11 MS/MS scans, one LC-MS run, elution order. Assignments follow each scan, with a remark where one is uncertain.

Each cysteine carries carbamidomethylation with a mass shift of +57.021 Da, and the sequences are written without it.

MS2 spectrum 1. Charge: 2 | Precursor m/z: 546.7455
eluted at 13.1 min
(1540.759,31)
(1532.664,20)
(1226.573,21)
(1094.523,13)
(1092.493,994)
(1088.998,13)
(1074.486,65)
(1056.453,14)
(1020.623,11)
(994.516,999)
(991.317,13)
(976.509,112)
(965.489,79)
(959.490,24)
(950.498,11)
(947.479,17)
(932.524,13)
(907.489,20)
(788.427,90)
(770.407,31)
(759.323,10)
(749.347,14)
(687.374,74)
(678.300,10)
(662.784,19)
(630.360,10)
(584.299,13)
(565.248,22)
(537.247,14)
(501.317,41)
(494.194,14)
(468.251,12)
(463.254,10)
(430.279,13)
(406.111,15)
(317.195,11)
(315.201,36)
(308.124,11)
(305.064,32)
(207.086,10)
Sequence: S[Phospho]HTGEAIAAR 90%
Chemical formula: C41H70N15O18P
Theoretical neutral mass: 1091.4761 Da
Matched intensity: 46%
From protein: Bcl2-like 13 (Bcl2l13, A0A8I6ABQ2)
Residues the ladder does not order: A8-R10
Matched peaks:
precursor: 1092.493
y8: 788.427
y7: 687.374
y5: 501.317
b2: 305.064
y8-H2O: 770.407
y9-H2O: 907.489
b3: 406.111
b5-H3PO4: 494.194
y4: 430.279
y3: 317.195
b2-H3PO4: 207.086
y9 2+: 463.254
y6: 630.360

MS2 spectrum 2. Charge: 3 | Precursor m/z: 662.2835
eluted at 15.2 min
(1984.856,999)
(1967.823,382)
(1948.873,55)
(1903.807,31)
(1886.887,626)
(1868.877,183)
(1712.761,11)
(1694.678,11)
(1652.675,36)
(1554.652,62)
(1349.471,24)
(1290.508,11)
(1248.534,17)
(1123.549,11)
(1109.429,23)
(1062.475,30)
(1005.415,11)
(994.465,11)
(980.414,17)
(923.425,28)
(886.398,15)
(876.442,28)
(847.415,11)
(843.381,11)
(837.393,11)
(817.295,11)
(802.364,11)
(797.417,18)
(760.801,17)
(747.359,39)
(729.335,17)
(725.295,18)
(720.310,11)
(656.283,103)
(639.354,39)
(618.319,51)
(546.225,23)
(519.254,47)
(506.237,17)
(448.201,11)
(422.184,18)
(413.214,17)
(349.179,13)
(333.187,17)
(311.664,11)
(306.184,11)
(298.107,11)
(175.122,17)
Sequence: QRRES[Phospho]GEGEEEVADSAR 99%
Chemical formula: C73H122N27O36P
Theoretical neutral mass: 1983.8283 Da
Matched intensity: 17%
From protein: Leucine rich repeat containing 47 (Lrrc47, F1LT49)
Residues the ladder does not order: Q1-S5, G6-E7, A13-D14, S15-A16
Matched peaks:
precursor-H2O 3+: 656.283
b14-H3PO4: 1554.652
y6: 618.319
y5: 519.254
y7: 747.359
b14: 1652.675
y10: 1062.475
b9: 1109.429
b9-H2O 2+: 546.225
b12-NH3 2+: 725.295
b9-H3PO4 2+: 506.237
y1: 175.122
y3: 333.187
b13-NH3 2+: 760.801
b8: 980.414
y12: 1248.534
b16-H3PO4: 1712.761

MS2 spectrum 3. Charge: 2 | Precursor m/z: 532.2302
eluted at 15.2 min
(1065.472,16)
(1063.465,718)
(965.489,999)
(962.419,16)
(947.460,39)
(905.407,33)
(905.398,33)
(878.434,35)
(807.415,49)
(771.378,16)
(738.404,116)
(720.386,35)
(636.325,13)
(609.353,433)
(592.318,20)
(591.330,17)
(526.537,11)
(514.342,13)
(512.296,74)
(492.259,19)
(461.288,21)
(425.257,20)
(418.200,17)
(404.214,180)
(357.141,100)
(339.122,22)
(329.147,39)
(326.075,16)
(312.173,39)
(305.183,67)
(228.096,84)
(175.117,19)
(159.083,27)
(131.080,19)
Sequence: SAS[Phospho]EPSLHR 99%
Chemical formula: C40H67N14O18P
Theoretical neutral mass: 1062.4495 Da
Matched intensity: 61%
Residues the ladder does not order: S1-A2
Matched peaks:
precursor: 1063.465
y5: 609.353
y7-H3PO4 2+: 404.214
y6: 738.404
b4-H3PO4: 357.141
b3-H3PO4: 228.096
y4: 512.296
y5 2+: 305.183
y7-H3PO4: 807.415
y2: 312.173
y6-H2O: 720.386
y8-H3PO4: 878.434
y7: 905.398
y3: 425.257
y5-NH3: 592.318
a2: 131.080
y1: 175.117
y5-H2O: 591.330
b3: 326.075

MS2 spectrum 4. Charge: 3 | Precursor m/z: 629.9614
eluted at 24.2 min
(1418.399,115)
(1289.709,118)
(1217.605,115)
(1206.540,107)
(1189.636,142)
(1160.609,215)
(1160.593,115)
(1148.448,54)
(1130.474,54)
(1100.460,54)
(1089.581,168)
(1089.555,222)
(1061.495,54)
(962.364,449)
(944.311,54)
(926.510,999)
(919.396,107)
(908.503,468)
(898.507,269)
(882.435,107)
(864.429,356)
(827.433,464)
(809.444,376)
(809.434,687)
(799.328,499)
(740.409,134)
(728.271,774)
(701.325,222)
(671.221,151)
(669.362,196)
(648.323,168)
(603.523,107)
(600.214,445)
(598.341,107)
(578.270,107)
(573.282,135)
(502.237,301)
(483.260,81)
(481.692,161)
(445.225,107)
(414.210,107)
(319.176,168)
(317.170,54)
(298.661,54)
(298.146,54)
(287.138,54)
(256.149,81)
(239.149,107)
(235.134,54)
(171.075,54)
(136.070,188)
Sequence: VRPASSAASVYAGAGGS[Phospho]GSR 85%; or VRPASSAASVYAGAGGSGS[Phospho]R 15%
Chemical formula: C74H123N26O30P
Theoretical neutral mass: 1886.8636 Da
Matched intensity: 66%
From protein: Keratin, type I cytoskeletal 18 (Krt18, Q5BJY9)
Residues the ladder does not order: V1-S5, G15-S17, G18-R20
Matched peaks (best match):
b10: 926.510
y8: 728.271
b9-H2O: 809.434
b10-H2O: 908.503
b9: 827.433
y10: 962.364
y6: 600.214
y6-H3PO4: 502.237
a10: 898.507
y9-H3PO4: 701.325
b12: 1160.609
b7: 669.362
b11: 1089.581
y3: 319.176
y10 2+: 481.692
a13: 1189.636
y7-H3PO4: 573.282
b8: 740.409
b13: 1217.605
b2-NH3: 239.149
b6: 598.341
b5 2+: 256.149
y7-H3PO4 2+: 287.138
y12-H2O: 1130.474

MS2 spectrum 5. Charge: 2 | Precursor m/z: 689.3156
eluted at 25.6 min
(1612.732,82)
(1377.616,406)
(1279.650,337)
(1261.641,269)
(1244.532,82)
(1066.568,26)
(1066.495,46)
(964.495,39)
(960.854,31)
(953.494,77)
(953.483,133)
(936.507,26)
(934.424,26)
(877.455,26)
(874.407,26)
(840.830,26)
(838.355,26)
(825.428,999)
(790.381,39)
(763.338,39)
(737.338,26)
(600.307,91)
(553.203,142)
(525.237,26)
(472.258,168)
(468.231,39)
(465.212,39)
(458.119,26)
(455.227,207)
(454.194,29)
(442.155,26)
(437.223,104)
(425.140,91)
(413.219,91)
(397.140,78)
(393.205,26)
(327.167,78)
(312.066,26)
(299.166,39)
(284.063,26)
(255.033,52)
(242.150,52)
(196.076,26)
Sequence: S[Phospho]SGLQPQGAPEAR 65%; or SS[Phospho]GLQPQGAPEAR 35%
From protein: Kinesin family member 13B (Kif13b, A0ABK0LK29)
Matched peaks (best match):
y8: 825.428
precursor: 1377.616
b5-H3PO4: 455.227
y4: 472.258
b5: 553.203
y9: 953.483
y8 2+: 413.219
b4: 425.140
y6: 600.307
b4-H3PO4: 327.167
int LQ: 242.150
b2: 255.033
y9-H2O 2+: 468.231
y10: 1066.568
a3: 284.063

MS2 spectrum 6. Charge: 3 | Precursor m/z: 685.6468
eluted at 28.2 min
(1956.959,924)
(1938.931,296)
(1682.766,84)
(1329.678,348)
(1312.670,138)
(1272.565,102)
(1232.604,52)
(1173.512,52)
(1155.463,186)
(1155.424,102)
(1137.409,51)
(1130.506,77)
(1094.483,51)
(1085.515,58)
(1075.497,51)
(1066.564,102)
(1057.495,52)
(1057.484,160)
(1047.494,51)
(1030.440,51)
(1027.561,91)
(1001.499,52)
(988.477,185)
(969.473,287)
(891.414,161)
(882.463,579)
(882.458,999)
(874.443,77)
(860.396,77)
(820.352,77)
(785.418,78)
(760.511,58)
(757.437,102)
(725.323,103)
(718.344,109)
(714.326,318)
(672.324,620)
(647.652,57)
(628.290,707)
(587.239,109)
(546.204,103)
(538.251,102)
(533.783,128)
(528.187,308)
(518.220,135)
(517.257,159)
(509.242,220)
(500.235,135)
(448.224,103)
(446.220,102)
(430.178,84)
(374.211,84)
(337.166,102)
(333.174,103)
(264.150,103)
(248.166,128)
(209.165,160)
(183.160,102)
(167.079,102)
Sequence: YAHQQPPS[Phospho]PSPIYSSSTK 90%
Chemical formula: C88H132N23O32P
Theoretical neutral mass: 2053.9146 Da
Matched intensity: 44%
From protein: Paxillin (Pxn, Q66H76)
Residues the ladder does not order: Y1-Q5, P7-S8, Y13-K18
Matched peaks:
y8: 882.458
b5: 628.290
y6: 672.324
y13-H3PO4: 1329.678
y13 2+: 714.326
y9: 969.473
b10-H2O: 1155.463
b9-H3PO4: 988.477
b8-H3PO4: 891.414
y10 2+: 533.783
b10 2+: 587.239
b6: 725.323
b10-H3PO4 2+: 538.251
int PIY: 374.211
y7: 785.418
y12-H3PO4: 1232.604
b10-H3PO4: 1075.497

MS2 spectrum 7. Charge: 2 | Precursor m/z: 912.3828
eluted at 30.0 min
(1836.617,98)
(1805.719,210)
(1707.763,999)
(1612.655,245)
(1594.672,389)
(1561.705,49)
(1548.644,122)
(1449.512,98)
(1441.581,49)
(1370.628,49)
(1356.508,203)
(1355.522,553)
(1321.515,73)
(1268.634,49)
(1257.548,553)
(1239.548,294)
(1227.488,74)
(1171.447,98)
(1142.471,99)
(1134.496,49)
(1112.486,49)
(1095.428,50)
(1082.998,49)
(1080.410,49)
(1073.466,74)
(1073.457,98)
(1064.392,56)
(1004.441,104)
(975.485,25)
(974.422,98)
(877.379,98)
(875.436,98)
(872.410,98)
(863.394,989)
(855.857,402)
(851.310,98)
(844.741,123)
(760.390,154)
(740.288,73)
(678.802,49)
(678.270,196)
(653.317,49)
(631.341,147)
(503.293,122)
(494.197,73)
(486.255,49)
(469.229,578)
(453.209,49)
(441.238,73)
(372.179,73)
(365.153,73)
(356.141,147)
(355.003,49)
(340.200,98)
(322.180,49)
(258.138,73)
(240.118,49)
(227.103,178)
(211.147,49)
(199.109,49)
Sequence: LPEEPSS[Phospho]EDEQQVEK 98%
Chemical formula: C72H115N18O35P
Theoretical neutral mass: 1822.7510 Da
Matched intensity: 46%
From protein: Intersectin-1 (Itsn1, Q9WVE9)
Residues the ladder does not order: P5-S6, E8-D9, Q11-K15
Matched peaks:
precursor-H3PO4 2+: 863.394
b4: 469.229
y11: 1355.522
y11-H3PO4: 1257.548
y14 2+: 855.857
y11 2+: 678.270
int PE: 227.103
y6: 760.390
y5: 631.341
y8: 1004.441
y9: 1171.447
y9-H3PO4: 1073.466
b9: 1064.392
b10-H3PO4: 1095.428
int PE-CO: 199.109
b2: 211.147
b3-H2O: 322.180
y4-NH3: 486.255
b6: 653.317

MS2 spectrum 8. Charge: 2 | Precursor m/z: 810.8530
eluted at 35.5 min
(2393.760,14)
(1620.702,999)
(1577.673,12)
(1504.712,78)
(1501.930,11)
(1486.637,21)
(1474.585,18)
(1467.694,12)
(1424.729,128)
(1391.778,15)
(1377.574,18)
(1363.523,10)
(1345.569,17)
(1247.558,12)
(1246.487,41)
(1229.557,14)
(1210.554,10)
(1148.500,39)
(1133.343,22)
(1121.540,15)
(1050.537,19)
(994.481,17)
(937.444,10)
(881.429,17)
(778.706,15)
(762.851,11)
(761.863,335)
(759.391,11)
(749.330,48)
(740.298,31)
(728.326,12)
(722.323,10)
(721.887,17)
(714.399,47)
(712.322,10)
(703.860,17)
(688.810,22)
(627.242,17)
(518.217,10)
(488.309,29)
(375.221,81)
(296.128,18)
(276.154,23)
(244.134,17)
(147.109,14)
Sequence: RSS[Phospho]SELS[Phospho]PEIVEK 70%; or RS[Phospho]SSELS[Phospho]PEIVEK 15%; or RSSS[Phospho]ELS[Phospho]PEIVEK 10%
From protein: Serine/arginine repetitive matrix 2 (Srrm2, A0A8I6A2Y2)
Matched peaks (best match):
precursor-H3PO4 2+: 761.863
y3: 375.221
y6: 714.399
b10: 1246.487
b10-H3PO4: 1148.500
b6: 740.298
y4: 488.309
y2: 276.154
b12-H3PO4 2+: 688.810
b12: 1474.585
y11: 1377.574
y8: 994.481
b11: 1345.569
b11-H3PO4: 1247.558
y10: 1210.554
b9-H3PO4 2+: 518.217

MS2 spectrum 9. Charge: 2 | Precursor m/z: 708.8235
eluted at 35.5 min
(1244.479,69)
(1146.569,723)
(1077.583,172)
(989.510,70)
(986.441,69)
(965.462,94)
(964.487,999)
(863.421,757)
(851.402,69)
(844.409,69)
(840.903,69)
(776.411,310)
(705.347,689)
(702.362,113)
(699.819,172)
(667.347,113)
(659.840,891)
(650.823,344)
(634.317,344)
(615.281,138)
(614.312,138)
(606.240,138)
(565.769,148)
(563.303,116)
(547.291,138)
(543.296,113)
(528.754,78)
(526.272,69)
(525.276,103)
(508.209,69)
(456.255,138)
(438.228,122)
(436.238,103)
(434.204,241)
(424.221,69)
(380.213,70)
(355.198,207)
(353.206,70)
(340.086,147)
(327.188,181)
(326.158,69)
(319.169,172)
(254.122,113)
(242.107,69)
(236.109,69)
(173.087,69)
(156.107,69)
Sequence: TAS[Phospho]LTSAASIDGSR 85%; or T[Phospho]ASLTSAASIDGSR 10%
Chemical formula: C53H94N17O26P
Theoretical neutral mass: 1415.6294 Da
Matched intensity: 60%
From protein: Protein NDRG2 (Ndrg2, Q8VBU2)
Residues the ladder does not order: T1-S3, S6-A7, G12-R14
Matched peaks (best match):
y10: 964.487
precursor-H3PO4 2+: 659.840
y9: 863.421
y12-H3PO4: 1146.569
y7: 705.347
y6: 634.317
y4: 434.204
b4-H3PO4: 355.198
y3: 319.169
precursor-H2O 2+: 699.819
b3: 340.086
b7-H3PO4: 614.312
y5: 547.291

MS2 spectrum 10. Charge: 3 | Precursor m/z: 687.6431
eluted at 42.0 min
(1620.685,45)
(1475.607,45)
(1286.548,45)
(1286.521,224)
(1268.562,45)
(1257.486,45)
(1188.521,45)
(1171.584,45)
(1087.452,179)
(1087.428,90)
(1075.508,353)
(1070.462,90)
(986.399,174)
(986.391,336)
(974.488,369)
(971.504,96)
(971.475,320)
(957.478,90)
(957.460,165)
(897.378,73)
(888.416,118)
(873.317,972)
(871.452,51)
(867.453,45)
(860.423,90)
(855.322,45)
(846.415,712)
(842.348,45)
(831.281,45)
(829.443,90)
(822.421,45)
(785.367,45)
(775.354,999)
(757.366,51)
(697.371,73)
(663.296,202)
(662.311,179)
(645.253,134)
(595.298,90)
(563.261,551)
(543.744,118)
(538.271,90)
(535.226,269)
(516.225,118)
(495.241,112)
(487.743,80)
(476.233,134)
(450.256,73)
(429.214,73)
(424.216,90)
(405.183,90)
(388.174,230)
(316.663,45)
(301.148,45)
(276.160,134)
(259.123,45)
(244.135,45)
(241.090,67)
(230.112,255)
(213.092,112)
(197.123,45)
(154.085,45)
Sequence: RSYSS[Phospho]PDITQALQEEEK 50%; or RSYS[Phospho]SPDITQALQEEEK 35%; or RS[Phospho]YSSPDITQALQEEEK 15%
From protein: Ubiquitin carboxyl-terminal hydrolase 8 (Usp8, D3ZN39)
Matched peaks (best match):
y13-H2O 2+: 775.354
b7: 873.317
y7: 846.415
b5-H3PO4: 563.261
y8: 974.488
y9: 1075.508
b9-H2O 2+: 535.226
y3-NH3: 388.174
y5: 662.311
b9: 1087.452
b8: 986.399
y8-NH3: 957.460
y2: 276.160
b4-H2O: 476.233
y4-H2O: 516.225
b8-H3PO4: 888.416
b9-H3PO4 2+: 495.241
y9 2+: 538.271
y15-H3PO4 2+: 860.423
y8 2+: 487.743
y6-H2O: 757.366
b7-H2O: 855.322
y10-NH3: 1171.584
b11-H2O: 1268.562
b11: 1286.548

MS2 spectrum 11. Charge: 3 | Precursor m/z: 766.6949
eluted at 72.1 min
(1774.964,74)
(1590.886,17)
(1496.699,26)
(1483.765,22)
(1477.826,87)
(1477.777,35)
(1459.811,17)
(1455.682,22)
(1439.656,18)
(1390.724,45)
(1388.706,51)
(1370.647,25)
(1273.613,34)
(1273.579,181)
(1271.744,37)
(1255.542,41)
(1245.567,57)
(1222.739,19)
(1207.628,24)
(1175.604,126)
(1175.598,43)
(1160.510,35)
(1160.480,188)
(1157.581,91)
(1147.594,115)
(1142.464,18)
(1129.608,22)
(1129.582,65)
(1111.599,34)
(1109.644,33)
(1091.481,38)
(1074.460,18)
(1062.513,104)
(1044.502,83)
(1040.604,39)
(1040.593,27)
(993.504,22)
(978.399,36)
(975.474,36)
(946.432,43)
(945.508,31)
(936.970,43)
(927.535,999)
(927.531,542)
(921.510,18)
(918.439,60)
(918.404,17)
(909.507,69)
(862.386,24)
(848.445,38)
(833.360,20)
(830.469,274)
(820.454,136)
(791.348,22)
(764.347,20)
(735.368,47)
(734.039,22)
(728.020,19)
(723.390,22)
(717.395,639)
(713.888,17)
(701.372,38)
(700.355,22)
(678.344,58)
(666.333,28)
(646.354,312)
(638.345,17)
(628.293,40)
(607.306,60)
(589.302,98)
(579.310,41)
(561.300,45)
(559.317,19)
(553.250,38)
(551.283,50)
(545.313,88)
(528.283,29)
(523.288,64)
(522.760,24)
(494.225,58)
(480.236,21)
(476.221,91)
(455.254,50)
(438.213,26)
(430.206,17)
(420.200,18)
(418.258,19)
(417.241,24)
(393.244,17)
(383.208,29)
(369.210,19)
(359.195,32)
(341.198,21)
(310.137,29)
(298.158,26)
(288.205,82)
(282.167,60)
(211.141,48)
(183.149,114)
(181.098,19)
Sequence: EPTPS[Phospho]IASDIS[Phospho]LPIATQELR 50%; or EPT[Phospho]PSIASDIS[Phospho]LPIATQELR 30%; or EPTPSIAS[Phospho]DIS[Phospho]LPIATQELR 15%
Matched peaks (best match):
y6: 717.395
y8: 927.531
y5: 646.354
y7: 830.469
b11-H3PO4: 1160.480
b12-H3PO4: 1273.579
y4: 545.313
y2: 288.205
y8-H2O: 909.507
b6-H3PO4: 607.306
b5-H3PO4: 494.225
b7-H3PO4: 678.344
y8-H2O 2+: 455.254
y17-H3PO4 2+: 936.970
y9: 1040.604
b10: 1091.481
b9: 978.399
y10-H3PO4: 1109.644
y6 2+: 359.195
b3-H2O: 310.137
y4-NH3: 528.283
b13-H3PO4: 1370.647
y10: 1207.628
y3: 417.241
y6-NH3: 700.355
precursor-H3PO4 3+: 734.039
b10-H3PO4: 993.504
y11-H3PO4: 1222.739

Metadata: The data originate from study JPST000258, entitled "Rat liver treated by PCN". The sample originates from Rattus rattus. Liver subcellular fractionation (homogenate supernatant, membrane, cytosol); phosphopeptide enrichment; SWATH and data-dependent acquisition on a TripleTOF 5600. Sample conditions: material: liver. The digesting enzyme was trypsin. MS/MS acquired on TripleTOF 5600.